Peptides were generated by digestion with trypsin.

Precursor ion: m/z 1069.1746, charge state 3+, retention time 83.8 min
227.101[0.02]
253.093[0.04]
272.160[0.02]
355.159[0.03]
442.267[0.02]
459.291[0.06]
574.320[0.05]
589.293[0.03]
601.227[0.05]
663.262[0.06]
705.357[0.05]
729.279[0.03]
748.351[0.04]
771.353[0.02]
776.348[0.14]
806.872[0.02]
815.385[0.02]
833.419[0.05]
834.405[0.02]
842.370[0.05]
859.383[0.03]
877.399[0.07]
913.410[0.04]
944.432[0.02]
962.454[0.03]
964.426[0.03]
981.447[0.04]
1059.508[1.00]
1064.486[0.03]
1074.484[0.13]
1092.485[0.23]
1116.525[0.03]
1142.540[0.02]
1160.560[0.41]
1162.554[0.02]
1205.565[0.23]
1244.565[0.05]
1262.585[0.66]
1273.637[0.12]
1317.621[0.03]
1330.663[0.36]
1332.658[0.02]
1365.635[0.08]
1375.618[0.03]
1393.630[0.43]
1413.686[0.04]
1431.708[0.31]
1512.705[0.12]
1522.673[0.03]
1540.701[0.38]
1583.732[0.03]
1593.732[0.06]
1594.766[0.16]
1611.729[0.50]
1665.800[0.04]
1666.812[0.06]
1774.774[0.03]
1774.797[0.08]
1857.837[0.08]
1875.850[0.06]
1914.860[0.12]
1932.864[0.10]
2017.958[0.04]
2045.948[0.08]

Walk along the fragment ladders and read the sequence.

Precursor m/z = 1069.1746, charge = 3+, neutral mass = 3204.502 Da.

From a start of water plus a proton (19.018), the y ions read from the C-terminal end:
y? 459.291: +440.273 = an open gap
y? 574.320: +115.029 = D
y? 705.357: +131.037 = M
y? 833.419: +128.062 = Q
y? 962.454: +129.035 = E
y? 1059.508: +97.054 = P
y? 1160.560: +101.052 = T
y? 1273.637: +113.077 = L/I
y? 1330.663: +57.026 = G
y? 1431.708: +101.045 = T
y? 1594.766: +163.058 = Y
y? 1665.800: +71.034 = A
Beyond the last y ion, up to the whole peptide (MH+): 1539.71 = an open gap

The b series is read from the N-terminus and starts from a proton (1.007):
b2 253.093: +252.086 = a gap that may be D + H (this step gives no order)
b? 663.262: +410.169 = an open gap
b? 776.348: +113.086 = L/I
b? 877.399: +101.051 = T
b? 964.426: +87.027 = S
b? 1092.485: +128.059 = Q
b? 1205.565: +113.080 = L/I
b? 1262.585: +57.020 = G
b? 1393.630: +131.045 = M
b? 1540.701: +147.071 = F
b? 1611.729: +71.028 = A
b? 1774.797: +163.068 = Y
b? 1875.850: +101.053 = T
b? 1932.864: +57.014 = G
b? 2045.948: +113.084 = L/I

From these steps alone: <252.086><410.169>LTSQLGMFAYTGLTPEQMD<440.273>. L is written for L/I.

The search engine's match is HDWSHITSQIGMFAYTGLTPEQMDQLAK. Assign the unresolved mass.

252.086 Da is HD, whose residues add up to 252.086.
410.169 Da is WSH, whose residues add up to 410.170.
440.273 Da is QLAK, whose residues add up to 440.275.
The peptide's calculated mass is 3204.501 Da.

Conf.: 99%
Ion assignments:
y(4)	459.291
y(5)	574.320
y(6)	705.357
y(7)	833.419
y(8)	962.454
y(9)	1059.508
y(10)	1160.560
y(11)	1273.637
y(12)	1330.663
y(13)	1431.708
y(14)	1594.766
y(15)	1665.800
b(2)	253.093
b(5)	663.262
b(6)	776.348
b(7)	877.399
b(8)	964.426
b(9)	1092.485
b(10)	1205.565
b(11)	1262.585
b(12)	1393.630
b(13)	1540.701
b(14)	1611.729
b(15)	1774.797
b(16)	1875.850
b(17)	1932.864
b(18)	2045.948
y(4)-NH3	442.267
y(10)-H2O	1142.540
y(13)-H2O	1413.686
b(7)-H2O	859.383
b(9)-H2O	1074.484
b(11)-H2O	1244.565
b(12)-H2O	1375.618
b(13)-H2O	1522.673
b(14)-H2O	1593.732
b(16)-H2O	1857.837
b(17)-H2O	1914.860
a(6)	748.351
a(9)	1064.486
a(12)	1365.635
a(13)	1512.705
a(14)	1583.732
a(18)	2017.958
int(PE)	227.101
int(TGL)	272.160
int(PEQ)	355.159
int(PEQMD)	601.227
y(15) isotope	1666.812